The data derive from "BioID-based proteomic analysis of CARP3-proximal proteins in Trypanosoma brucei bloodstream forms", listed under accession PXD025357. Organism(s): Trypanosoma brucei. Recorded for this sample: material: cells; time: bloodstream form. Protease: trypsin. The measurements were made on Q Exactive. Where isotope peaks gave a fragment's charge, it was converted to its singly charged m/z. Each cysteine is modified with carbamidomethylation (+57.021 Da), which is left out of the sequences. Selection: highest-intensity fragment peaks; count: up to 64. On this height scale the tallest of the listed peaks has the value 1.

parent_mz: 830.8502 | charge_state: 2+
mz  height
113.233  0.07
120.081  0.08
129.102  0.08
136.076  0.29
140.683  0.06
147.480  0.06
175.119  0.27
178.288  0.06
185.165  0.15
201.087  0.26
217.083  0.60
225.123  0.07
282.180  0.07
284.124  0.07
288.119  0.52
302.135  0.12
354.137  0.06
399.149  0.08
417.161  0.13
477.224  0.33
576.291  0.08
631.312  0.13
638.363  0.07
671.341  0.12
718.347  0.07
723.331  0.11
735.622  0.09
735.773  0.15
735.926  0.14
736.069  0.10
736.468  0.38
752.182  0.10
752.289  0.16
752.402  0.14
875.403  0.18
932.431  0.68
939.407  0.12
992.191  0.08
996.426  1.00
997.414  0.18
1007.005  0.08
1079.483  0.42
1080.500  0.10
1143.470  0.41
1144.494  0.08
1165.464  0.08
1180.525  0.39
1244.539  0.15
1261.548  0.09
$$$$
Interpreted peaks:
y1: 175.119
y4: 477.224
y5: 576.291
y6: 723.331
y8: 939.407
y9: 996.426
y11: 1244.539
b2: 217.083
b3: 288.119
b4: 417.161
y8-CH4SO: 875.403
y9-CH4SO: 932.431
b4-H2O: 399.149
AE internal: 201.087
AET-H2O internal: 284.124
AET internal: 302.135
F immonium: 120.081
Plausible peptides:
1. TDAETFGSEM[+15.9949]VGNMR - very strong
Modified residues: oxidation on M10
Formula: C66H105N19O27S2
Precursor error: -0.6 ppm
Bonds covered: 9 of 14
From protein: Uncharacterized protein (Tb11.03.0530, Q387J6)
Protein's organism: Trypanosoma brucei
Precursor neutral mass: 1659.686 Da